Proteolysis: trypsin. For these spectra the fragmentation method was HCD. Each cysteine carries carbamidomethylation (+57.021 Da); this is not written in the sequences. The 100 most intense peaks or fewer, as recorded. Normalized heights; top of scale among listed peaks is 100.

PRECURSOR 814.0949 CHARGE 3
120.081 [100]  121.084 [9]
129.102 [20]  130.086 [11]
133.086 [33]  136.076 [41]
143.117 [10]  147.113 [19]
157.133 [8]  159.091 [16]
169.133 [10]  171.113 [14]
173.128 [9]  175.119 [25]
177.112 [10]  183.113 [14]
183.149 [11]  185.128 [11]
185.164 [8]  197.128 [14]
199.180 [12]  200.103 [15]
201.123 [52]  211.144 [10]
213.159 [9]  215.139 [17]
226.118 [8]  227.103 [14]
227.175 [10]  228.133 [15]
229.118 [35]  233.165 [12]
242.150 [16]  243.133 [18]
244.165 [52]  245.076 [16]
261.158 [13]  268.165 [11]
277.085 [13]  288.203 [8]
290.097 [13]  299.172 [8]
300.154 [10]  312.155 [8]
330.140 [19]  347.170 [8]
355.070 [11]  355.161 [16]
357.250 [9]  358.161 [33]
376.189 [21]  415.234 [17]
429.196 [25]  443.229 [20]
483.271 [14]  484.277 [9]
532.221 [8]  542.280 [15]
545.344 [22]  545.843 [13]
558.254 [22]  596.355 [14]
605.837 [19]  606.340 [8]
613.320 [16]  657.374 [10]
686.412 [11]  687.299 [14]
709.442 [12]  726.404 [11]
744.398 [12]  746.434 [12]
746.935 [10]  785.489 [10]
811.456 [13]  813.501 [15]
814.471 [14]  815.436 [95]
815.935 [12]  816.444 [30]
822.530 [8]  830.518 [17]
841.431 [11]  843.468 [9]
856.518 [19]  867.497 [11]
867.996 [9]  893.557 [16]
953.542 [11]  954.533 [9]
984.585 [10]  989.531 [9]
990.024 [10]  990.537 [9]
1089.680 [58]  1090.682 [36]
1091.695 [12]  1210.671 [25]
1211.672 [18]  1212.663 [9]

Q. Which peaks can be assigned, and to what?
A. 201.123 [a2], 244.165 [y2], 229.118 [b2], 358.161 [b3], 429.196 [b4], 1210.671 [y11], 129.102 [y1-H2O], 147.113 [y1], 605.837 [y11++], 856.518 [y8], 1211.672 [y11 M+1], 613.320 [b6], 355.161 [internal PEQ], 542.280 [b5], 686.412 [y6], 726.404 [b7], 841.431 [b8], 130.086 [y1-NH3], 984.585 [y9], 300.154 [internal ALD], 357.250 [y3], 299.172 [internal QAV], 606.340 [y11++ M+1]

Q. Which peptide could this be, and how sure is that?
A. N(deam)LEALALDLM(ox)EPEQAVDLTLPK [98%]

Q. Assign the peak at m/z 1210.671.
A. At m/z 1210.671: y11, corresponding to the last 11 residues (PEQAVDLTLPK), charge 1+.

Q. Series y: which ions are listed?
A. y1, y2, y3, y6, y8, y9 and y11.

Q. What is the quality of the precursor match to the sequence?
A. With a calculated m/z of 814.0891, the error comes to +7.1 ppm.